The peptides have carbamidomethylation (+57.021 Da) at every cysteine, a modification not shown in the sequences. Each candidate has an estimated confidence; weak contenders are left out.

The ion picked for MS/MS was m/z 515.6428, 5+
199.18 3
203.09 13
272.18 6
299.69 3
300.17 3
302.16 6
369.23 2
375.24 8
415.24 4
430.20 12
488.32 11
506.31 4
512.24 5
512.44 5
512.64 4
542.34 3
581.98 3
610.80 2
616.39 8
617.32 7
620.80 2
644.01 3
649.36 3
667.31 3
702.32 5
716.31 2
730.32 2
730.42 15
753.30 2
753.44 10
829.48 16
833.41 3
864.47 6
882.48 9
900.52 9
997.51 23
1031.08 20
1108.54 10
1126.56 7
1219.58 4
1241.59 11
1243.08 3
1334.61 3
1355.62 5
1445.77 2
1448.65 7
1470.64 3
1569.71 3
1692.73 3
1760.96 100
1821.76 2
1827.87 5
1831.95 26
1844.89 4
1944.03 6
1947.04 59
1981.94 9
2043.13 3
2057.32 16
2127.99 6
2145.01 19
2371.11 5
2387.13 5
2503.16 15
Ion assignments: 375.24 y3; 488.32 y4; 616.39 y5; 753.44 y6; 882.48 y7; 997.51 y8; 1126.56 y9; 1241.59 y10; 1355.62 y11; 1470.64 y12; 1569.71 y13; 1844.89 y15; 1981.94 y16; 2145.01 y17; 2503.16 y20; 430.20 b4; 730.32 b6; 1219.58 b10; 667.31 b11++; 1448.65 b12; 1692.73 b14; 1821.76 b15; 299.69 y5-H2O++; 864.47 y7-H2O; 1108.54 y9-H2O; 1827.87 y15-NH3; 2127.99 y17-NH3; 2371.11 y19-NH3; 1243.08 y20-H2O++; 716.31 b12-NH3++; 702.32 a6; 512.24 precursor-NH3^5; 512.44 precursor-NH3^5 M+1; 512.64 precursor-NH3^5 M+2
Candidates, best first:
1. ADKDYHFKVDNDEN(deam)EHQLSLR: 99%
Formula: C110H164N32O40; Calculated mass: 2573.1783 Da; Precursor mass error: -0.2 ppm; Share of listed intensity explained: 40%; Bond coverage: 15 of 20; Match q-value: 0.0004; Protein match: Nucleophosmin (NPM1, P06748); Position in protein: 25-45; Order taken from the database: D2-D4, F7-K8, S19-R21

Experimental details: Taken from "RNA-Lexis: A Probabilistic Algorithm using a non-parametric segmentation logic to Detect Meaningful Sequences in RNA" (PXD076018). This sample is of Homo sapiens origin. The sample was digested using trypsin. The instrument used was Orbitrap Exploris 480. Where isotope peaks gave a fragment's charge, it was converted to its singly charged m/z.